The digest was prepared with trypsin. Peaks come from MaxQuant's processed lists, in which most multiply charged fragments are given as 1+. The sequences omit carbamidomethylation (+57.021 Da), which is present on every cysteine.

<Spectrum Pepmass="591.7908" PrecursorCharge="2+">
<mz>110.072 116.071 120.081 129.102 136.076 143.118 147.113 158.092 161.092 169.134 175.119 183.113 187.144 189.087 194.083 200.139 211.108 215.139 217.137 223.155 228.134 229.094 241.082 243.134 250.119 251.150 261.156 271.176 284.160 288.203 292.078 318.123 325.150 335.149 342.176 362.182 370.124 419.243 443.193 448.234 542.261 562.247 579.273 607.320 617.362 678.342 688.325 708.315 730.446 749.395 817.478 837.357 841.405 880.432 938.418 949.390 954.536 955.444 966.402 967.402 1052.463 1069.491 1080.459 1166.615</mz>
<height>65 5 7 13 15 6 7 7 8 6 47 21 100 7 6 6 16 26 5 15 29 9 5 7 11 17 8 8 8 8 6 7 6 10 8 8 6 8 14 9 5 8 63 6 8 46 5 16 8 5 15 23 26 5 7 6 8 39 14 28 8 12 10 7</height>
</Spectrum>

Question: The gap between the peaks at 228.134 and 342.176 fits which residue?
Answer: The residue matching the gap of 114.042 is asparagine (N), residue mass 114.043.

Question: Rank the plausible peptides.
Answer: LNNYVCMIR
Conf.: very high

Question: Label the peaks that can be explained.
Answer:
* 136.076 = imm. Y
* 158.092 = y1-17
* 175.119 = y1
* 200.139 = a2
* 211.108 = b2-17
* 228.134 = b2
* 271.176 = y2-17
* 288.203 = y2
* 325.150 = b3-17
* 342.176 = b3
* 419.243 = y3
* 562.247 = y4-17
* 579.273 = y4
* 678.342 = y5
* 841.405 = y6
* 938.418 = y7-17
* 955.444 = y7
* 1052.463 = y8-17
* 1069.491 = y8

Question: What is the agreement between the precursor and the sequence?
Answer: m/z calculated: 591.7915. Resulting error: -1.3 ppm.

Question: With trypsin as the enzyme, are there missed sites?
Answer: It has none.